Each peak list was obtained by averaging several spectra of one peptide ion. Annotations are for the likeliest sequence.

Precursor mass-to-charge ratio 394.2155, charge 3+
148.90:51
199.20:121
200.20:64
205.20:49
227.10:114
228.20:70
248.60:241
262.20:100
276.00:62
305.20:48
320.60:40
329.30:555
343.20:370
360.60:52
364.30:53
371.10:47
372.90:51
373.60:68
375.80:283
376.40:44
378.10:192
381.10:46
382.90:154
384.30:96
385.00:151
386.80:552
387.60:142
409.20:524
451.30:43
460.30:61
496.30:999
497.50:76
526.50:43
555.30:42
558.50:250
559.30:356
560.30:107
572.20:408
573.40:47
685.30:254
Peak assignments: y3(2+) (205.20); y4(2+) (248.60); y2 (262.20); y5(2+) (305.20); a3 or b6(2+) (343.20); b3 (371.10); b7-18(2+) or b7-17(2+) (378.10); b7(2+) (386.80); y3 (409.20); b8(2+) (460.30); y4 (496.30); b5-17 (555.30); b5 (572.20); b6 (685.30)
Matches:
1. KLESNISFSR (very strong)
PTMs: none; Molecular formula: C51H85N15O17; Bond coverage: 5 of 9; From protein: Peroxisomal biogenesis factor 11 (pex11, Q10333); Residues whose order the peaks leave open: K1-E3, S4-N5, S9-R10

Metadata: This one is from Schizosaccharomyces pombe. Fragmentation was done with CID. MS2 resolution: low (0.5 m/z tolerance).